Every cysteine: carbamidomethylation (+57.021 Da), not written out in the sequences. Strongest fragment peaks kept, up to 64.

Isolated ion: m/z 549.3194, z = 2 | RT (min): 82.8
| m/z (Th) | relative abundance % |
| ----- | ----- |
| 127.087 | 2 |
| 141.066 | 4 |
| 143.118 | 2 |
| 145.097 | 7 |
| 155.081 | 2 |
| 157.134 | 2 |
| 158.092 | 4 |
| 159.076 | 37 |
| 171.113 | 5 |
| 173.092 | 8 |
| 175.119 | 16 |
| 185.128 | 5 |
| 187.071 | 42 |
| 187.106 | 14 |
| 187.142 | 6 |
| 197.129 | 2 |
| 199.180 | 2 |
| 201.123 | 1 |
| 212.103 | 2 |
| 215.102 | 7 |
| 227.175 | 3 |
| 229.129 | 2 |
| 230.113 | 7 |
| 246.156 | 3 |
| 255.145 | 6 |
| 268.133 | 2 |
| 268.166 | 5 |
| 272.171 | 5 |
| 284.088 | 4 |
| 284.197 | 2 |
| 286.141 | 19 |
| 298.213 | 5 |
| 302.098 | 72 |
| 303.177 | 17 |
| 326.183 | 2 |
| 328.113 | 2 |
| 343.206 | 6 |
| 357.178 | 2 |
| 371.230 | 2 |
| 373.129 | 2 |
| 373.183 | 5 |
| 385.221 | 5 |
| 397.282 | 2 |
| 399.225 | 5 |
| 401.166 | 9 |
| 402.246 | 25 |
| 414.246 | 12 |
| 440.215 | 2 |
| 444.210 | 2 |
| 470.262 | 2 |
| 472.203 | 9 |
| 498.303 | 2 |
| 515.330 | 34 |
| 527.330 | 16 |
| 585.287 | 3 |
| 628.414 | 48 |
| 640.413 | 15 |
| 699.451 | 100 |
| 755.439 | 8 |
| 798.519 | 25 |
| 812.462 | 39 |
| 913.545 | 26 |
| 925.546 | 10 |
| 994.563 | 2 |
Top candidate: ATIGDILAAPR, 99%
PTMs: none
Elemental formula: C48H84N14O15
Theoretical neutral mass: 1096.6241 Da
Precursor mass error: +0.2 ppm
Taxon: Cupriavidus metallidurans
Residues whose order the peaks leave open: A1-T2, G4-D5
Interpreted peaks:
175.119	y1
272.171	y2
343.206	y3
414.246	y4
527.330	y5
640.413	y6
812.462	y8
925.546	y9
173.092	b2
158.092	y1-NH3
255.145	y2-NH3
326.183	y3-NH3
155.081	b2-H2O
268.166	b3-H2O
440.215	b5-H2O
145.097	a2
286.141	int. IGD
298.213	int. ILA
399.225	int. IGDI

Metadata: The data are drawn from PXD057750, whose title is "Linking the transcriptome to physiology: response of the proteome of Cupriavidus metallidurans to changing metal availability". Sample origin: Cupriavidus metallidurans CH34. The sample: medium: Tris-buffered mineral salt medium with sodium gluconate. The proteins were cleaved with trypsin. Fragmentation was carried out by HCD, with Orbitrap Exploris 480 as the instrument.